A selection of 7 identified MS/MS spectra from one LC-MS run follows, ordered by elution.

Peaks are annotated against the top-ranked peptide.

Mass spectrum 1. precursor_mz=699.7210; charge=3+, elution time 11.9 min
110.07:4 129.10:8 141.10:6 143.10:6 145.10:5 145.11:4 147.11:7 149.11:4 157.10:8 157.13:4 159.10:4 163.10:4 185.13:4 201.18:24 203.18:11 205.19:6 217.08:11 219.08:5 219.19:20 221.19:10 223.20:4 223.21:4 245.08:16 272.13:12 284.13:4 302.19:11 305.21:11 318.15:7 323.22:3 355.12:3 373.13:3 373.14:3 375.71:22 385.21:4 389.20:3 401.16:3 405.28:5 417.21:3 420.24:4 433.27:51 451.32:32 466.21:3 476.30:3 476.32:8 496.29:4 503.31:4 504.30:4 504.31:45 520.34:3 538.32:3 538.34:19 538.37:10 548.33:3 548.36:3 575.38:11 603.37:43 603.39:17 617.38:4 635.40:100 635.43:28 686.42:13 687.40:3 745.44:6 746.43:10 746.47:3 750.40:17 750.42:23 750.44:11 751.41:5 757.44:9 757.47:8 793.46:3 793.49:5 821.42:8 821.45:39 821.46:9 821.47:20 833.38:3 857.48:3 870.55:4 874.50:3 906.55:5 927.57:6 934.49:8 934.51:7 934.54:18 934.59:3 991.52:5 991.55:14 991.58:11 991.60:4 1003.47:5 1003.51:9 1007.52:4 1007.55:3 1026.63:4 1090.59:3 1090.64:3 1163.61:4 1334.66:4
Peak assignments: y1 at 451.32 | y2 at 538.34 | y3 at 635.40 | y6 at 1007.52 | y8 at 1163.61 | b1 at 433.27 | b2 at 504.31 | b3 at 603.37 | b4 at 750.42 | b5 at 821.45 | b6 at 934.54 | b7 at 991.55 | b8 at 1090.64 | y2-H2O at 520.34 | y3-H2O at 617.38 | y4-H2O at 745.44 | y4-NH3 at 746.43 | y5-H2O at 874.50 | a1 at 405.28 | a3 at 575.38 | int(GV-CO) at 129.10 | int(GV) at 157.10 | int(AI-CO) at 157.13 | int(AI) at 185.13 | int(DE-CO) at 217.08 | int(M(ox)A) at 219.08 | int(DE) at 245.08 | int(GVD) at 272.13 | int(AVM(ox)) at 318.15 | int(IGVD) at 385.21 | int(GVDE) at 401.16 | intact tag at 305.21
Peptide candidates:
1) (itraq8)-QAVM(ox)AIGVDEQPSK(itraq8), 99%
Precursor neutral mass: 2096.141 Da; Residues the ladder does not order: D9-Q11

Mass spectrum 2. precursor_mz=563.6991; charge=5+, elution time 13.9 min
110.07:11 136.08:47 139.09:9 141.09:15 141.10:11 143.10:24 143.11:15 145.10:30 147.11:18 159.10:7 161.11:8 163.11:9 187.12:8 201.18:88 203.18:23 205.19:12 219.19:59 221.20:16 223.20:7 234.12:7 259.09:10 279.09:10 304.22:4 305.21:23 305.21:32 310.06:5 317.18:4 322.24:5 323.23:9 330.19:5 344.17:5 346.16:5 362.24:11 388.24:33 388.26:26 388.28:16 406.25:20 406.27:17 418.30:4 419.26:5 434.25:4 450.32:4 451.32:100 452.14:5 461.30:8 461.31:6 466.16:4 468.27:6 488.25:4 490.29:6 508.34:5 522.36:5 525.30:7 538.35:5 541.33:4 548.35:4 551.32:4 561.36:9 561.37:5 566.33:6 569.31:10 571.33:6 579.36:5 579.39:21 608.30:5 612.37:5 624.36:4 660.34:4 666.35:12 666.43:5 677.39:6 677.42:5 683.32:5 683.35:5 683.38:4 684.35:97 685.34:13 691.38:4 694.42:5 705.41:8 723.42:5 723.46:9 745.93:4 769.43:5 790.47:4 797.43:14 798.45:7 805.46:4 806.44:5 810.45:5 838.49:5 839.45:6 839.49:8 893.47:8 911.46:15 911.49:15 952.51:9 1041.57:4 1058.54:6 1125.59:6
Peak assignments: y1 at 451.32 | y2 at 579.39 | y4 at 723.42 | y6 at 952.51 | b1 at 406.25 | b2 at 569.31 | b3 at 684.35 | b4 at 797.43 | b5 at 911.49 | b6 at 1058.54 | b7²⁺ at 745.93 | b8²⁺ at 810.45 | y2-H2O at 561.36 | y4-H2O at 705.41 | b2-H2O at 551.32 | b3-H2O at 666.35 | b5-H2O at 893.47 | a2 at 541.33 | a4 at 769.43 | int(NFK(itraq8)) at 694.42 | imm(Y) at 136.08 | intact tag at 305.21
Peptide candidates:
1) (itraq8)-TYDLNFK(itraq8)EENNDGSQK(itraq8), 99%
Precursor neutral mass: 2813.459 Da; Residues the ladder does not order: E9-N10, N11-D12, G13-S14

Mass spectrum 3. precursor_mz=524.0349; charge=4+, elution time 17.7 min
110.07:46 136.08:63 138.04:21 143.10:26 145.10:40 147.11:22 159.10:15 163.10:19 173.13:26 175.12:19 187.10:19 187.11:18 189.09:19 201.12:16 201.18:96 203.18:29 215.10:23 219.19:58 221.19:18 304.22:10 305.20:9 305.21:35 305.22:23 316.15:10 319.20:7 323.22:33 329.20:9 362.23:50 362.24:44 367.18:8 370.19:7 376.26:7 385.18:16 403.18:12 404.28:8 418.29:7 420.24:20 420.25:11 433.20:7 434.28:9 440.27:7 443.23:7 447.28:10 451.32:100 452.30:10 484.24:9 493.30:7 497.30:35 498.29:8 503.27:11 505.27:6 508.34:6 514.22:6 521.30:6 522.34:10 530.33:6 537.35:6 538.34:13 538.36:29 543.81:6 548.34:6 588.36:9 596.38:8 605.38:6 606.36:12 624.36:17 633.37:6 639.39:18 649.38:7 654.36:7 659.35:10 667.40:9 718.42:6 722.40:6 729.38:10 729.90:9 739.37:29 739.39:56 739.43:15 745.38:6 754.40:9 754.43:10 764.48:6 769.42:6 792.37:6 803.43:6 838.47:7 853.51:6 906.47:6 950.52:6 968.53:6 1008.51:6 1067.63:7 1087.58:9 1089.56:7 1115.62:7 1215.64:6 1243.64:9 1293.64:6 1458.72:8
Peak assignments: y1 at 451.32 | y2 at 538.36 | y3 at 639.39 | y4 at 754.43 | y5 at 853.51 | y6 at 968.53 | b1 at 362.24 | b3 at 624.36 | b4 at 739.39 | b5 at 838.47 | y6-H2O at 950.52 | b3-H2O at 606.36 | a2 at 497.30 | a3 at 596.38 | int(TVD) at 316.15 | int(DVST) at 403.18 | imm(Y) at 136.08
Peptide candidates:
1) (itraq8)-GYVDVSTVDVDTSK(itraq8), 99%
From protein: Glyoxylate/succinic semialdehyde reductase (Ahy_A08g038966, A0A445BUV7); Protein positions: 148-161; Precursor neutral mass: 2092.110 Da; Residues the ladder does not order: Y2-V3, S6-V8

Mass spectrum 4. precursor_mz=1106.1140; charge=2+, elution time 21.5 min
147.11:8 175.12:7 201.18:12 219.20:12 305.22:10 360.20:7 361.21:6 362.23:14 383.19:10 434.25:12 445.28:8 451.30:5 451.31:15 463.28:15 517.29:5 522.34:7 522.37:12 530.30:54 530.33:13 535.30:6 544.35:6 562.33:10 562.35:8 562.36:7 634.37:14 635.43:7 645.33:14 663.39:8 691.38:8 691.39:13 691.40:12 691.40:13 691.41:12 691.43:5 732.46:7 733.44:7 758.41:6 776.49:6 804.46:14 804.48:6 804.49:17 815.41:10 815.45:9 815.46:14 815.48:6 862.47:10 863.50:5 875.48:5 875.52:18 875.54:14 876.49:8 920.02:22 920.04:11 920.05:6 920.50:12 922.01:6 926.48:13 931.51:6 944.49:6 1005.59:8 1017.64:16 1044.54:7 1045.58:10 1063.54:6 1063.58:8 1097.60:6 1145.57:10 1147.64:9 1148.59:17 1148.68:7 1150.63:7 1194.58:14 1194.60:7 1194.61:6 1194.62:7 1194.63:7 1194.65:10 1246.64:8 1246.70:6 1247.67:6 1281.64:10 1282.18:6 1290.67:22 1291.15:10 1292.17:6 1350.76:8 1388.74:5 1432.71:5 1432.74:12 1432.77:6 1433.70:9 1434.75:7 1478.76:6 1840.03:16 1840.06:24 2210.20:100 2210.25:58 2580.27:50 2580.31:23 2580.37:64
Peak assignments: y1 at 451.31 | y2 at 522.34 | y3 at 635.43 | y7 at 1017.64 | y8 at 1148.68 | y11 at 1478.76 | b1 at 434.25 | b2 at 535.30 | b3 at 634.37 | b4 at 733.44 | b5 at 862.47 | b7 at 1063.54 | b8 at 1194.60 | b2-H2O at 517.29 | b6-H2O at 931.51 | p-NH3²⁺ at 1097.60
Peptide candidates:
1) (itraq8)-ETVVESNMPGEVIAK(itraq8), 90%
Precursor neutral mass: 2210.213 Da; Residues the ladder does not order: S6-N7, P9-V12

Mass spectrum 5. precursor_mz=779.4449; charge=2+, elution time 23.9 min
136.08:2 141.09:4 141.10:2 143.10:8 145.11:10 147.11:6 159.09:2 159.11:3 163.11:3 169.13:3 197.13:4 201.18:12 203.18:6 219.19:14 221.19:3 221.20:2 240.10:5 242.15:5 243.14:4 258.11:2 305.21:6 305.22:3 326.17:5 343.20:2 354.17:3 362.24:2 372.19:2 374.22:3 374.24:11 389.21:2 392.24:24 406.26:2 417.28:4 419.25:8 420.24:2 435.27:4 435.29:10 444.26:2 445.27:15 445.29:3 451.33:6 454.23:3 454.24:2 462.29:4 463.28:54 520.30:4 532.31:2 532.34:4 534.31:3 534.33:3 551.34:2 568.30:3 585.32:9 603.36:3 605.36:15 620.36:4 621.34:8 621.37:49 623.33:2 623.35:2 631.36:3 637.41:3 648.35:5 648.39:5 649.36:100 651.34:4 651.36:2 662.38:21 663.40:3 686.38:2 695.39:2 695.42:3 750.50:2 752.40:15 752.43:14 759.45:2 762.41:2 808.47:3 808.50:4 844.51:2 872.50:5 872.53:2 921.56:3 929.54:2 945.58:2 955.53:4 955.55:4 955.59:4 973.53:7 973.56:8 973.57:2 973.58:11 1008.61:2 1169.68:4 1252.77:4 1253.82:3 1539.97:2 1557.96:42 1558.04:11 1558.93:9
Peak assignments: y3 at 389.21 | y5 at 585.32 | y6 at 686.38 | b1 at 406.26 | b2 at 534.31 | b3 at 662.38 | b4 at 759.45 | b5 at 872.50 | b6 at 973.56 | b8 at 1169.68 | y2-H2O at 242.15 | y2-NH3 at 243.14 | y5-NH3 at 568.30 | b6-H2O at 955.55 | a5 at 844.51
Peptide candidates:
1) (itraq8)-TQQPLTPVEQL, 90%
Precursor neutral mass: 1556.875 Da; Residues the ladder does not order: P7-V8, E9-L11

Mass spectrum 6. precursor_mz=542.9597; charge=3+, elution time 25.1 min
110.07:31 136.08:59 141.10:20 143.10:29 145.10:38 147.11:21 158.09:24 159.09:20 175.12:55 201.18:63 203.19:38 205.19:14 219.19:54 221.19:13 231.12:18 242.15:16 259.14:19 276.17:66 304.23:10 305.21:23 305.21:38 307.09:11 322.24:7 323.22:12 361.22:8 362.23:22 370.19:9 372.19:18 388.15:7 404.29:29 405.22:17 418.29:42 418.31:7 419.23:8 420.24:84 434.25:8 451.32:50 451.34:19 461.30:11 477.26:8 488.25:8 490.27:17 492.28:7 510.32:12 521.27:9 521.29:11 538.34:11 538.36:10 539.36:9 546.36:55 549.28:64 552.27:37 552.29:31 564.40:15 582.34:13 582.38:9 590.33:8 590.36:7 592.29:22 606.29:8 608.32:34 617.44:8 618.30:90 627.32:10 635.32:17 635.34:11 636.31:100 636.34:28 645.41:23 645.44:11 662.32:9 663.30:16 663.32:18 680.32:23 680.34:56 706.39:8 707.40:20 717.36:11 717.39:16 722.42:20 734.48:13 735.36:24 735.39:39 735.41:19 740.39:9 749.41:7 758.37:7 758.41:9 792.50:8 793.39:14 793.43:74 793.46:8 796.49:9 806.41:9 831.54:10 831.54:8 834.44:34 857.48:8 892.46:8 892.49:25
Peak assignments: y1 at 175.12 | y2 at 276.17 | y3 at 405.22 | y4 at 552.27 | y5 at 680.34 | y6 at 793.43 | y7 at 892.49 | b1 at 420.24 | b2 at 549.28 | b3 at 636.31 | b4 at 735.39 | b5 at 834.44 | y1-NH3 at 158.09 | y2-NH3 at 259.14 | y5-H2O at 662.32 | y5-NH3 at 663.30 | b3-H2O at 618.30 | b4-H2O at 717.36 | a2 at 521.29 | a3 at 608.32 | intact tag at 305.21
Peptide candidates:
1) (itraq8)-DESVVLQFETR, 99%
Precursor neutral mass: 1625.857 Da; Residues the ladder does not order: none

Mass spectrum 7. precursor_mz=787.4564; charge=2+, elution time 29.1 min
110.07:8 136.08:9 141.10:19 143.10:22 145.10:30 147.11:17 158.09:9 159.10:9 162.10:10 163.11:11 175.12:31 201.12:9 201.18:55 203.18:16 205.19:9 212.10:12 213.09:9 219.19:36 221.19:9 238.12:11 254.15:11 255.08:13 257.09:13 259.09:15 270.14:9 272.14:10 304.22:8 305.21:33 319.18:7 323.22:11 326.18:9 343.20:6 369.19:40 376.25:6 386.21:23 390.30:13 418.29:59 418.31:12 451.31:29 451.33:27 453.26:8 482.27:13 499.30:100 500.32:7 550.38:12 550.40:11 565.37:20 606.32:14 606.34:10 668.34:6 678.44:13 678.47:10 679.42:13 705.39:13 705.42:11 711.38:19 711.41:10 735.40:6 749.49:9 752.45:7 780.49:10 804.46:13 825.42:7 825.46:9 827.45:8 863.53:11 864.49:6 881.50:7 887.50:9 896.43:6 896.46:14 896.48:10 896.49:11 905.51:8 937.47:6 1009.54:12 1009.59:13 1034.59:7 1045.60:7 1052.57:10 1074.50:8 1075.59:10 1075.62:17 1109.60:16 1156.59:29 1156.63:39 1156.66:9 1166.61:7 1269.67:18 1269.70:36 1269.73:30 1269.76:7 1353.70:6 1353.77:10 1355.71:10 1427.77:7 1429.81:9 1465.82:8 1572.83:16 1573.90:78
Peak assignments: y1 at 175.12 | y3 at 386.21 | y4 at 499.30 | y6 at 711.38 | y7 at 825.42 | y8 at 896.46 | y9 at 1009.54 | y10 at 1156.59 | b1 at 418.29 | b2 at 565.37 | b3 at 678.44 | b4 at 749.49 | b5 at 863.53 | b7 at 1075.62 | y1-NH3 at 158.09 | y2-NH3 at 272.14 | y3-NH3 at 369.19 | y4-NH3 at 482.27 | a1 at 390.30 | p at 1573.90 | intact tag at 305.21
Peptide candidates:
1) (itraq8)-LFLANPDLPNR, 99%
From protein: NADH:flavin oxidoreductase/NADH oxidase N-terminal domain-containing protein (Ahy_B06g085741, A0A444YVF5); Protein positions: 325-335; Precursor neutral mass: 1572.898 Da; Residues the ladder does not order: P6-D7, P9-N10

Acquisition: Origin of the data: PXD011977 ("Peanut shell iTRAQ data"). Source species: Arachis hypogaea. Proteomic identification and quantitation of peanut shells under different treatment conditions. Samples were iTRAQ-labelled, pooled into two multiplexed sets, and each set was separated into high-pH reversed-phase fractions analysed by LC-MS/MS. Recorded for this sample: run type: fraction series; material: shell; extract: high-pH reversed-phase peptide fraction; itraq channels: mixed treatment conditions. Digested with trypsin. Instrument: TripleTOF 5600.